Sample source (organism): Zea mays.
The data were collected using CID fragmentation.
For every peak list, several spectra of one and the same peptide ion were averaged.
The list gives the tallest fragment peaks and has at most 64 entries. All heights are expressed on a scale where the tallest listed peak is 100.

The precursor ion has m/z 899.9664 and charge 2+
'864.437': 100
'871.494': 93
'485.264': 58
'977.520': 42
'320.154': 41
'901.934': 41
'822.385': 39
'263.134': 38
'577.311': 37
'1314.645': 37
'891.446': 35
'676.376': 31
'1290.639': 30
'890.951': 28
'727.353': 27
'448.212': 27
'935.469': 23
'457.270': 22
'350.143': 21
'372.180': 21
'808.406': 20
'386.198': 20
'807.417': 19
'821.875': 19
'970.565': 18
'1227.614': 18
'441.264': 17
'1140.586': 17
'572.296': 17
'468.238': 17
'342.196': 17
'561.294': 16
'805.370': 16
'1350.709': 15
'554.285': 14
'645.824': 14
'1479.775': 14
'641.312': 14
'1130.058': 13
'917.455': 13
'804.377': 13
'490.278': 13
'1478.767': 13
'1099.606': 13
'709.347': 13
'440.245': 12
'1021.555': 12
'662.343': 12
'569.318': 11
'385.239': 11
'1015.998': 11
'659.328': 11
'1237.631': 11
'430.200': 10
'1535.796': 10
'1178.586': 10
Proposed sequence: IASNVSSYIGMVSETLK
Confidence in the match: firm
Close rivals: nothing close
Modifications: none; Formula: C78H131N19O27S; Calculated monoisotopic mass: 1797.9183 Da; Bond coverage: 10 of 16; Order not fixed by the main ion series: I1-N4, E14-K17
Fragment ions:
mz,ion
372.180,int(ASNV)
386.198,b4
457.270,a5
468.238,b5-NH3
485.264,b5
490.278,y4
554.285,b6-H2O
572.296,b6
577.311,y5
641.312,b7-H2O
659.328,b7
676.376,y6
804.377,b8-H2O
807.417,y7
822.385,b8
864.437,y8
890.951,prec-H2O^2
891.446,prec-NH3^2
917.455,b9-H2O
935.469,b9
977.520,y9
1140.586,y10
1227.614,y11
1314.645,y12